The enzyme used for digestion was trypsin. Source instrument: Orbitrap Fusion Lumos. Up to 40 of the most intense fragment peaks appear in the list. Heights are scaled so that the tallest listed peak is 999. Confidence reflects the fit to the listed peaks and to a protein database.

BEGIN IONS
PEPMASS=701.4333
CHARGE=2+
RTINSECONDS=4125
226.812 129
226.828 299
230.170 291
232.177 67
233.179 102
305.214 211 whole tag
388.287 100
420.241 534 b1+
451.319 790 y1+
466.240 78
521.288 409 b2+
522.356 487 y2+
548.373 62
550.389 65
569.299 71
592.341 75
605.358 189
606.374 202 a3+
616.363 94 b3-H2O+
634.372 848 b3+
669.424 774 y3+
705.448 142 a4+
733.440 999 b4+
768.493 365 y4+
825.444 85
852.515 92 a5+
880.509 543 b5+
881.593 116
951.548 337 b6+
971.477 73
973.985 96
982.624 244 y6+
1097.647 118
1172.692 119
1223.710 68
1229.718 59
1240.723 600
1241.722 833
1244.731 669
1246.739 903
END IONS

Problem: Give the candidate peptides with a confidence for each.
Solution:
  [+304.2071]-DTLVFAK[+304.2071] | high

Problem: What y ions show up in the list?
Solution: y1, y2, y3, y4 and y6.

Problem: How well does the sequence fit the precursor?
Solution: The computed m/z is 701.4335; the error is therefore -0.3 ppm.

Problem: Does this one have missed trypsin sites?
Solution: It has none.